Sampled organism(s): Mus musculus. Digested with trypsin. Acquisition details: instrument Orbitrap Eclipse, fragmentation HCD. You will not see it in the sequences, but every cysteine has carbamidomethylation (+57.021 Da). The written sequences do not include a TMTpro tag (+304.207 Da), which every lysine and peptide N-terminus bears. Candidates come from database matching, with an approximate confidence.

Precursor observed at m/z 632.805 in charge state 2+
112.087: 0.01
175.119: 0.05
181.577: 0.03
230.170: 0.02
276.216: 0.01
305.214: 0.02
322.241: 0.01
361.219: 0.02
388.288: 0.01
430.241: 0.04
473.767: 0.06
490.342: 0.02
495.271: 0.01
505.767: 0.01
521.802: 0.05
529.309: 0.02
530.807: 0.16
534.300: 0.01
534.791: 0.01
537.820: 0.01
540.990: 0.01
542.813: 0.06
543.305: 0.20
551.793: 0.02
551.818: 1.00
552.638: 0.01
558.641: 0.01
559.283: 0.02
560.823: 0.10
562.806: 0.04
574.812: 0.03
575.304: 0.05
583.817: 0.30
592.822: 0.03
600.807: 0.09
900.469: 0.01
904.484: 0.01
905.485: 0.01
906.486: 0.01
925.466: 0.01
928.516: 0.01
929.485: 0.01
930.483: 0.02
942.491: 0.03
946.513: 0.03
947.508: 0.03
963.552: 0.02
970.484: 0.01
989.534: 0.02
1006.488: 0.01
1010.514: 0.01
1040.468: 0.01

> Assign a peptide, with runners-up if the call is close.
* M(+15.99)RES(+79.97)VSR, probability 95%

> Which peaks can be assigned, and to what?
175.119 y1; 361.219 y3; 430.241 y4-H3PO4; 559.283 y5-H3PO4; 905.485 b5-H3PO4; 583.817 p-H3PO4^2; 600.807 p-CH4SO^2; 112.087 imm R-NH3; 305.214 cleaved tag; 906.486 b5-H3PO4+i

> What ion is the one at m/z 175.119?
The ion y1 gives the peak at m/z 175.119; it corresponds to the last residue (R), charge 1+.

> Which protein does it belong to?
RAF proto-oncogene serine/threonine-protein kinase (Raf1, Q99N57), residues 217 to 223.

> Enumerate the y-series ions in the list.
y1 and y3.

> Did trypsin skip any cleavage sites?
Missed sites: 1, after R2.